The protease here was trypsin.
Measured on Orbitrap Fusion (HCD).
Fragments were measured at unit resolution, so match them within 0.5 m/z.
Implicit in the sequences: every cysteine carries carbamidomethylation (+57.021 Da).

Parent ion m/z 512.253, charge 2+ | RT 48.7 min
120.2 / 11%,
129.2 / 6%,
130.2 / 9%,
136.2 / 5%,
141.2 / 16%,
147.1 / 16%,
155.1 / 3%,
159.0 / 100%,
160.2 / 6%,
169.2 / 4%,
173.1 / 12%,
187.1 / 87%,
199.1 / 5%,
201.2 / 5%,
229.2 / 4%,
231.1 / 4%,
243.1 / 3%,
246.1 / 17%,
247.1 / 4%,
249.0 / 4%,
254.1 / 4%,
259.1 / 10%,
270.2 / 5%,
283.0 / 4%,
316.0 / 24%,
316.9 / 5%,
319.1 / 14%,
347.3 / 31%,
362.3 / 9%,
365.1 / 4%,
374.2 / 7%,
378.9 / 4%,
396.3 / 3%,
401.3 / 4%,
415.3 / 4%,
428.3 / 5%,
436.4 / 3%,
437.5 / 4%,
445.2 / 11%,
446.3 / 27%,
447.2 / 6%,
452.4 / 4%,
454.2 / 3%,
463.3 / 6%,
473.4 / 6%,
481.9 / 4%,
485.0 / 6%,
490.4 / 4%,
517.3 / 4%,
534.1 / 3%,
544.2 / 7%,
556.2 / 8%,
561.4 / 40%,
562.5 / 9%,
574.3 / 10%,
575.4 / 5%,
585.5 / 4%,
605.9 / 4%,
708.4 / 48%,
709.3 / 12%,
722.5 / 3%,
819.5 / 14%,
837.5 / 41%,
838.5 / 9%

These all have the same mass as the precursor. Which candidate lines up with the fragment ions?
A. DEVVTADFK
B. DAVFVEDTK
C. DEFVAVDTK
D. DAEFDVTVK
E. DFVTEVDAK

D; DAEFDVTVK. b and y ions matched to peaks: 2 for A, 4 for B, 3 for C, 10 for D and 4 for E.

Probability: 0.99
Labelled peaks:
  120.2 F immonium
  130.2 y1-NH3
  147.1 y1
  159.0 a2
  169.2 b2-H2O
  187.1 b2
  229.2 y2-NH3
  246.1 y2
  316.0 b3
  347.3 y3
  428.3 y4-H2O
  445.2 b4-H2O
  446.3 y4
  447.2 y4 iso1
  463.3 b4
  561.4 y5
  562.5 y5 iso1
  708.4 y6
  709.3 y6 iso1
  819.5 y7-H2O
  837.5 y7
  838.5 y7 iso1